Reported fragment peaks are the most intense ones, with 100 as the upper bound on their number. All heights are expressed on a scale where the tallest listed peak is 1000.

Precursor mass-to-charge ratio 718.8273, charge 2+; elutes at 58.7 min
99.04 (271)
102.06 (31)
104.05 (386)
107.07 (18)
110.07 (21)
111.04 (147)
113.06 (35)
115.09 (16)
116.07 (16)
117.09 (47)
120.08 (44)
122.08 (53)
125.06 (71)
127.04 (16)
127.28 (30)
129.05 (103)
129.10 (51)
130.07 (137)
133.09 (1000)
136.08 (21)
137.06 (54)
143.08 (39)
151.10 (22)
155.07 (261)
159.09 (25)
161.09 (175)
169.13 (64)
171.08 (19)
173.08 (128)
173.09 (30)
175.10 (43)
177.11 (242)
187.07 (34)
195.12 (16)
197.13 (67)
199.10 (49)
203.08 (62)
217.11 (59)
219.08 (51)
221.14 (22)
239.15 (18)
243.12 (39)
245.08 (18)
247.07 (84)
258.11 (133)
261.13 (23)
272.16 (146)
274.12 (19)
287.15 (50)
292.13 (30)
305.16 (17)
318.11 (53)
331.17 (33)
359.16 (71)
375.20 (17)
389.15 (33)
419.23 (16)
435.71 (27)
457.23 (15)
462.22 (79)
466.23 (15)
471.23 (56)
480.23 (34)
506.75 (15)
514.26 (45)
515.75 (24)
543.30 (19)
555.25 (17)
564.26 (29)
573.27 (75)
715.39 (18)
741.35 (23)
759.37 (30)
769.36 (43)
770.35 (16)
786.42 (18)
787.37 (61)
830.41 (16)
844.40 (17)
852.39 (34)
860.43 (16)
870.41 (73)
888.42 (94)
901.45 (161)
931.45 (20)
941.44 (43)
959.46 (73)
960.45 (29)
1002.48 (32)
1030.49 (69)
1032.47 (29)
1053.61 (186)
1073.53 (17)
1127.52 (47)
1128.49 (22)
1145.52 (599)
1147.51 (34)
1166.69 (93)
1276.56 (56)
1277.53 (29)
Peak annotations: {"y2": 161.09, "y3": 292.13, "b2": 245.08, "b4": 514.26, "b6": 787.37, "b7": 888.42, "b8": 959.46, "b8^2": 480.23, "b9": 1030.49, "b9^2": 515.75, "b10": 1145.52, "b10^2": 573.27, "b11": 1276.56, "y2-18": 143.08, "y3-18": 274.12, "y4-18": 389.15, "b6-18": 769.36, "b6-17": 770.35, "b7-18": 870.41, "b7-18^2": 435.71, "b8-18": 941.44, "b8-18^2": 471.23, "b9-18^2": 506.75, "b10-18": 1127.52, "b10-17": 1128.49, "b10-18^2": 564.26, "a1": 102.06, "internal AAD": 258.11, "internal ADM": 318.11, "internal TAAD": 359.16, "internal LRSW": 543.30, "immonium M": 104.05, "immonium W": 159.09}
Suggested sequence: EDLRSWTAADMAA
Conf.: 99%
Alternative assignments: none found
Modifications: none
Mass error: -0.1 ppm
Bonds covered: 8 of 12
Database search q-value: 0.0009

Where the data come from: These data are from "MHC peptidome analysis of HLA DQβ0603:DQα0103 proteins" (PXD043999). The sample derives from Homo sapiens. HLA-DQ peptides eluted from purified protein, C18 cartridge cleanup (0.1% TFA wash, 50% acetonitrile elution), nanoLC C18 60 min gradient, Q Exactive data-dependent CID MS/MS, label free. Experimental condition: material: EBV-transformed B cell line, HLA-DQ peptidome. Note that the peptides were measured with no protease digestion. Acquisition details: instrument Q Exactive, fragmentation HCD.